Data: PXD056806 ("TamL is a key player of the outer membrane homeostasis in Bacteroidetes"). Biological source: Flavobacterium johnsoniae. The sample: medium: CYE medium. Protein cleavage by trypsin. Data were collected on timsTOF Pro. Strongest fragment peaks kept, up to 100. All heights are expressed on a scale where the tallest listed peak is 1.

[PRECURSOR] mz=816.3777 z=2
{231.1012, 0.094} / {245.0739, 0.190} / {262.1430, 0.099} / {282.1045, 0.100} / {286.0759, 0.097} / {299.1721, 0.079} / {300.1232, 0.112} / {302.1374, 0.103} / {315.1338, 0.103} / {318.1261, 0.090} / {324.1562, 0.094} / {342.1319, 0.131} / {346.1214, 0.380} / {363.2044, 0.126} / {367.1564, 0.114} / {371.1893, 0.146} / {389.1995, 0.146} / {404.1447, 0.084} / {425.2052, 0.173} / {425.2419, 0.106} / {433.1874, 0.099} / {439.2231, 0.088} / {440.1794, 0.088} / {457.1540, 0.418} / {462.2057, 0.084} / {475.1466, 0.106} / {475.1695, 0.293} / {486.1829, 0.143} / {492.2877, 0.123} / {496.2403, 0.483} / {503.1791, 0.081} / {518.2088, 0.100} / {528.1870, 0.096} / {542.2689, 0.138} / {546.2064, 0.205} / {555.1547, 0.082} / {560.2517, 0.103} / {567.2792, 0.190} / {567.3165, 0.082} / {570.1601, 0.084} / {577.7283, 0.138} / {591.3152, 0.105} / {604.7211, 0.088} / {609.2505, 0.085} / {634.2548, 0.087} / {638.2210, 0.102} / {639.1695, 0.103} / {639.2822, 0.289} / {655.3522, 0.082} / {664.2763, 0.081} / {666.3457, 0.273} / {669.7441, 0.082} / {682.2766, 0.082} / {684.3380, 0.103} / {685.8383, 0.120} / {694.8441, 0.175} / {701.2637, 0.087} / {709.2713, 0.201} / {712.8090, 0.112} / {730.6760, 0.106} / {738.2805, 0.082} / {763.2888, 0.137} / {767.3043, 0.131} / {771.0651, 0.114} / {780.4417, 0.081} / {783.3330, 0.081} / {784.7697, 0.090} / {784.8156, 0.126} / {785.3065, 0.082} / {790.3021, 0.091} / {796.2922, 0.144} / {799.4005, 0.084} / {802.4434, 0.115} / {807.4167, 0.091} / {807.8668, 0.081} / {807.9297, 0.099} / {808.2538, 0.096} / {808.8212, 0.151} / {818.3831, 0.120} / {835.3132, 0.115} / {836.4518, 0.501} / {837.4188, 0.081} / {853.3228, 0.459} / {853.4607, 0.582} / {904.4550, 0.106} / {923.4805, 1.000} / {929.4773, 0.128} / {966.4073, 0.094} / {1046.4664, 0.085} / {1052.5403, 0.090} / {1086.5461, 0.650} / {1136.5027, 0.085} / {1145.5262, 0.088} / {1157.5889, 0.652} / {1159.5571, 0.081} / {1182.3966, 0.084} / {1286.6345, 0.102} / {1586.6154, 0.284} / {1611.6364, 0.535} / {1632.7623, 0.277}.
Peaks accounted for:
m/z 245.07: b2
m/z 262.14: y2
m/z 302.14: TEA internal
m/z 318.13: a3
m/z 346.12: b3
m/z 425.21: y3
m/z 457.15: b4-H2O
m/z 475.17: b4
m/z 496.24: y4
m/z 518.21: a5
m/z 528.19: b5-H2O
m/z 546.21: b5
m/z 567.28: y5
m/z 666.35: y6
m/z 685.84: y13-NH3++
m/z 709.27: b6
m/z 796.29: b7
m/z 807.87: prec-NH3++
m/z 835.31: b8-H2O
m/z 836.45: y8
m/z 853.32: b8
m/z 923.48: y9
m/z 966.41: b9
m/z 1086.55: y10
m/z 1136.50: b11
m/z 1157.59: y11
m/z 1286.63: y12
Leading candidate: N[Deamidated]ETEAYSGLVAAYDK
Confidence: 99%
Mods: deamidation on N1
Chemical formula: C71H106N16O28
Theoretical neutral mass: 1630.7362 Da
Error: +2.8 ppm
Share of listed intensity explained: 45%
Source protein: Starch-binding associating with outer membrane (SAMN05444388_101373, A0A1M5GES7)
Location: 44-58
Taxon: Flavobacterium johnsoniae